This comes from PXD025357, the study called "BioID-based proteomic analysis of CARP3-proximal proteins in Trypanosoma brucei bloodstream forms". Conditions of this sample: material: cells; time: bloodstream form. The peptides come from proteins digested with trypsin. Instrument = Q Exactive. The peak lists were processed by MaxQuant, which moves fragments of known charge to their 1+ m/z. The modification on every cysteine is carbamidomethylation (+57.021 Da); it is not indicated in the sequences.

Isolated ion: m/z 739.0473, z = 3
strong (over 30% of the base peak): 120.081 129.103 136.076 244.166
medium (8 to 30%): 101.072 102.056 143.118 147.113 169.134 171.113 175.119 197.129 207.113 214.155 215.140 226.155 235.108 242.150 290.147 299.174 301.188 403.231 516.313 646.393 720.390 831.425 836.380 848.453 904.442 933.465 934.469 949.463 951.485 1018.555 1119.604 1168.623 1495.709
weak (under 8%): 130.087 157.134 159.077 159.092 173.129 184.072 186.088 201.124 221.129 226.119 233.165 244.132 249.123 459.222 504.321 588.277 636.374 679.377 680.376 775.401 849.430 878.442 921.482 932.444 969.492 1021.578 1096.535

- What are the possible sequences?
  DKNTFTELFTGLQTDFIPK
Match confidence: almost certain

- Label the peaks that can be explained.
  147.113	y1
244.166	y2
504.321	y4
720.390	y6
848.453	y7
1018.555	y9
1119.604	y10
244.132	b2
459.222	b4
836.380	b7
949.463	b8
1096.535	b9
129.103	y1-H2O
130.087	y1-NH3
226.155	y2-H2O
831.425	y7-NH3
226.119	b2-H2O
588.277	b5-H2O
932.444	b8-NH3
143.118	int GL-CO
159.077	int TG
171.113	int GL
214.155	int LQ-CO
221.129	int TF-CO
242.150	int LQ
249.123	int TF
299.174	int GLQ
101.072	immonium Q
102.056	immonium E
120.081	immonium F

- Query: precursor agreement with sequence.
  Compared with the calculated m/z (739.0476), the error amounts to -0.4 ppm.

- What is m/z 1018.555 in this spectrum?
  Peak at m/z 1018.555, assigned y9: the last 9 residues (GLQTDFIPK), charge 1+.

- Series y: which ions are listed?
  y1, y2, y4, y6, y7, y9 and y10.

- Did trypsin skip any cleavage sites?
  Yes: after K2 (1 in all).